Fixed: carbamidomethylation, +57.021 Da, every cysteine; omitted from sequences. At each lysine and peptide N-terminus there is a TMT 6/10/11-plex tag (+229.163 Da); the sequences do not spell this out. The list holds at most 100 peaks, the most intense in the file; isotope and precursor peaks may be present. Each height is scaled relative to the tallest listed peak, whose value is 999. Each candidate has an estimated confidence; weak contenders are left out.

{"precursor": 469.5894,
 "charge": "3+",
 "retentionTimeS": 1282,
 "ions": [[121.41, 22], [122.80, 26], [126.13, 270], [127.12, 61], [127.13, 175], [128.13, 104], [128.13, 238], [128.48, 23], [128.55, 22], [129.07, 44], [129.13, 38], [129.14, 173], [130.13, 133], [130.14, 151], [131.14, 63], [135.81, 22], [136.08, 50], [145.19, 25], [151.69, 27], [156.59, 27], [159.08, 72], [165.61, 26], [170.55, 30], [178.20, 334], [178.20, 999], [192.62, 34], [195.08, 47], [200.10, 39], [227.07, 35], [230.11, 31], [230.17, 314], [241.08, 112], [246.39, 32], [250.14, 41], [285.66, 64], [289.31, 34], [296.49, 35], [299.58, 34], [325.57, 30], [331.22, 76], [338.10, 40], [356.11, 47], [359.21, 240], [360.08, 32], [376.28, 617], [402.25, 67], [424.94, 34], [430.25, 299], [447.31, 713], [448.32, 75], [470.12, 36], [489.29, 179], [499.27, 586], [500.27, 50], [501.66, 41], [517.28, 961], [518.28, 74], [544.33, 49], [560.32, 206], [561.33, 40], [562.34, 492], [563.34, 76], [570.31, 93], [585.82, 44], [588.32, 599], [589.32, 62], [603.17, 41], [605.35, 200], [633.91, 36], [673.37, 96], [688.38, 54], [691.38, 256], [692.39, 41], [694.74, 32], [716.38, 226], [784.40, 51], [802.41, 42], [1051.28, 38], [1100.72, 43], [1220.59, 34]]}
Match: EASAQEDAK - high
Mods: only the fixed ones
Precursor error: +0.6 ppm
Bond coverage: 8 of 8
Matched peaks: reporter ion = 126.13 | reporter ion = 127.12 | reporter ion = 127.13 | reporter ion = 128.13 | reporter ion = 128.13 | reporter ion = 129.13 | reporter ion = 129.14 | reporter ion = 130.13 | reporter ion = 130.14 | reporter ion = 131.14 | int(AS) = 159.08 | int(AQ) = 200.10 | int(ASA) = 230.11 | whole tag = 230.17 | a1+ = 331.22 | b1+ = 359.21 | y1+ = 376.28 | a2+ = 402.25 | b2+ = 430.25 | y2+ = 447.31 | y2+ isotope = 448.32 | a3+ = 489.29 | b3-H2O+ = 499.27 | b3-H2O+ isotope = 500.27 | b3+ = 517.28 | b3+ isotope = 518.28 | y3-H2O+ = 544.33 | a4+ = 560.32 | a4+ isotope = 561.33 | y3+ = 562.34 | y3+ isotope = 563.34 | b4-H2O+ = 570.31 | b4+ = 588.32 | b4+ isotope = 589.32 | y4-H2O+ = 673.37 | a5+ = 688.38 | y4+ = 691.38 | y4+ isotope = 692.39 | b5+ = 716.38 | y5-NH3+ = 802.41

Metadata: Organism: Mus musculus. Study of how liver-specific loss of the biotin ligase Hlcs, which removes all biotin-dependent carboxylation, changes the liver proteome. Livers of 24 h fasted Hlcs floxed mice injected with eGFP (control) or iCre virus were pooled in one TMT 10-plex set and fractionated into 24 fractions. Conditions of this sample: run type: fraction series; material: liver; genotype: Hlcs floxed; time: 24 h fasted; tmt mix: eGFP-injected control and iCre-injected Hlcs liver knockout; fraction: 4. The protease here was trypsin. Spectra were recorded on Orbitrap Fusion Lumos using HCD fragmentation.